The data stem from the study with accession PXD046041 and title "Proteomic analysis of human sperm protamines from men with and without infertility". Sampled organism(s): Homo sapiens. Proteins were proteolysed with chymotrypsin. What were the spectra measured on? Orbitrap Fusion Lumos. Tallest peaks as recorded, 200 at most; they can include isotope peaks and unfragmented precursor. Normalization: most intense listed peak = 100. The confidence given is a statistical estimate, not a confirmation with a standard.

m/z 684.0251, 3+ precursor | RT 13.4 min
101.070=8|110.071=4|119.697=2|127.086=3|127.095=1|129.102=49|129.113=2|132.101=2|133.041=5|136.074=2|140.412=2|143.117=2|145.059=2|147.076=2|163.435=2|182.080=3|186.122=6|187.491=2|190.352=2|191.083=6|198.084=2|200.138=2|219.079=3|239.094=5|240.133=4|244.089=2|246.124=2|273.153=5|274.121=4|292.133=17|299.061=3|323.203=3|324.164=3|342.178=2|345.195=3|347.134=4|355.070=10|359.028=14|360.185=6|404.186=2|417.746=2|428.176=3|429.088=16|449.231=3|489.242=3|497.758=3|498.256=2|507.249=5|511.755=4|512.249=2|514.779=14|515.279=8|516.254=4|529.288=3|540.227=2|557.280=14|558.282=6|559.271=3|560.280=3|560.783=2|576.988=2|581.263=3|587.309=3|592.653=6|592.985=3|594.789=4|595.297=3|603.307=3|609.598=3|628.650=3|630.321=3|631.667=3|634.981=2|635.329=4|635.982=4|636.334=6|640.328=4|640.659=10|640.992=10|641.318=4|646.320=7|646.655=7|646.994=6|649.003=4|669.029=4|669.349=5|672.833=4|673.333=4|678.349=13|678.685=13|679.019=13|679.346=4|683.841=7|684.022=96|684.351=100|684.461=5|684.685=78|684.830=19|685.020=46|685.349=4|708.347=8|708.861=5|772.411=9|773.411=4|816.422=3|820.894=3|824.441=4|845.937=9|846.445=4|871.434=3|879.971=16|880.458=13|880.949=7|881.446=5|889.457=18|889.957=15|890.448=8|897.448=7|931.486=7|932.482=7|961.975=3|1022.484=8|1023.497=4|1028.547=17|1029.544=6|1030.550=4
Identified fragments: 684.351 precursor+++ 13C; 684.022 precursor+++; 684.685 precursor+++ 13C2; 685.020 precursor+++ 13C3; 889.457 y16++; 292.133 y2; 1028.547 y9; 879.971 b17++; 889.957 y16++ 13C; 514.779 y9++; 678.685 precursor-NH3+++ 13C; 678.349 precursor-NH3+++; 679.019 precursor-NH3+++ 13C2; 880.458 y16-H2O++; 772.411 y14++; 845.937 y15++; 515.279 y9++ 13C; 1022.484 b10; 708.347 y13++; 101.070 Q immonium; 931.486 y8; 932.482 y8 13C; 1029.544 y9 13C; 360.185 b4; 133.041 C(cam) immonium; 273.153 b3; 507.249 b5; 274.121 y2-H2O; 673.333 y12++ 13C; 1030.550 y9 13C2; 672.833 y12++; 635.329 y11-H2O++; 594.789 y10++; 511.755 b10++; 846.445 y15++ 13C; 871.434 b17-NH3++; 489.242 b5-H2O; 323.203 internal PPK; 816.422 y7-H2O; 560.280 b11++; 342.178 b4-H2O; 560.783 b11++ 13C; 145.059 b2; 132.101 y1
First choice: SGKSFKAGVC(+57.02)PPKKSAQC(+57.02)L - very strong, 99%
Modifications: carbamidomethylation on C10 and carbamidomethylation on C18
Elemental formula: C88H148N26O26S2
Calculated monoisotopic mass: 2049.0500 Da
Error: +1.7 ppm
Matched intensity: 60%
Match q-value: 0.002
From protein: Antileukoproteinase (SLPI, P03973)
Protein positions: 26-44
Protein's organism: Homo sapiens
Precursor neutral mass: 2049.053 Da
Specificity: one end was not made by the enzyme